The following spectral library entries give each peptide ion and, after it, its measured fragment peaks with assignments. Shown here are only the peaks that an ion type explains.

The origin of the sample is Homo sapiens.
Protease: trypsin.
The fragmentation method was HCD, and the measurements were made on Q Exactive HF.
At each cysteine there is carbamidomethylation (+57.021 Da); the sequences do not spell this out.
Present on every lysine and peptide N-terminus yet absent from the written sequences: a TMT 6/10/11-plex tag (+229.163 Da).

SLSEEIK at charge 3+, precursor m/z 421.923
199.071 36 SE-H2O internal
217.082 15 SE internal
230.170 388 intact tag
289.207 66 a1
317.202 315 b1
359.249 25 y1-NH3
376.275 999 y1
402.291 103 a2
412.276 30 b2-H2O
430.286 271 b2
489.325 69 a3
489.359 286 y2
499.307 207 b3-H2O
517.318 257 b3
600.391 49 y3-H2O
618.365 178 a4
618.401 52 y3
628.350 65 b4-H2O
646.360 296 b4
747.407 89 a5
757.392 14 b5-H2O
775.403 111 b5
Probability correct: 0.85
Other contenders: SLSEELK 0.10

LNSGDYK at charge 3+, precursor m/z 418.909
117.066 24 SG-CO internal
136.076 961 immonium Y
145.061 50 SG internal
230.170 723 intact tag
315.259 232 a1
343.254 474 b1
359.249 26 y1-NH3
376.276 999 y1
429.302 81 a2
457.297 457 b2
516.334 94 a3
526.319 155 b3-H2O
539.339 337 y2
544.329 109 b3
573.356 28 a4
583.342 29 b4-H2O
584.325 86 b4-NH3
601.351 112 b4
636.355 50 y3-H2O
654.366 75 y3
693.377 27 y4-H2O
699.349 32 b5-NH3
716.378 227 b5
Probability correct: 0.99

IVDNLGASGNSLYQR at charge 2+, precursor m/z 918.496
112.087 34 immonium R-NH3
136.076 134 immonium Y
158.092 49 y1-NH3
175.119 183 y1
202.082 26 NS internal
230.170 999 intact tag
259.104 39 SGN internal
286.151 51 y2-NH3
292.129 45 YQ internal
315.259 272 a1
343.254 350 b1
414.327 24 a2
442.323 103 b2
449.214 49 y3-NH3
557.350 334 b3
579.326 29 y4
643.398 30 a4
666.356 34 y5
671.393 232 b4
756.482 41 a5
763.372 25 y6-NH3
784.477 87 b5
837.422 40 y7
841.497 83 b6
912.535 89 b7
924.456 59 y8
995.490 38 y9
999.568 36 b8
1052.512 134 y10
1165.595 77 y11
1170.630 30 b10
1239.656 24 b11-H2O
1262.618 37 y12-NH3
1279.638 283 y12
1394.664 87 y13
1493.734 125 y14
Probability correct: 0.99

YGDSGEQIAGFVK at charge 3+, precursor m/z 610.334
120.081 503 immonium F
157.134 35 IA-CO internal
177.102 80 GF-CO internal
185.128 47 IA internal
187.071 212 GE internal
205.097 31 GF internal
214.155 34 QI-CO internal
230.170 576 intact tag
240.098 107 EQ-H2O internal
242.150 41 QI internal
258.109 33 EQ internal
274.103 37 SGE internal
276.134 45 AGF internal
359.249 29 y1-NH3
365.239 49 a1
376.276 999 y1
393.233 136 b1
450.255 100 b2
475.344 669 y2
565.282 730 b3
622.413 224 y3
624.319 43 a4
634.303 109 b4-H2O
652.314 441 b4
679.434 740 y4
681.340 75 a5
691.325 131 b5-H2O
709.335 879 b5
750.471 433 y5
810.383 346 a6
820.367 37 b6-H2O
838.378 874 b6
863.555 48 y6
938.442 283 a7
948.426 48 b7-H2O
966.437 864 b7
Probability correct: 0.99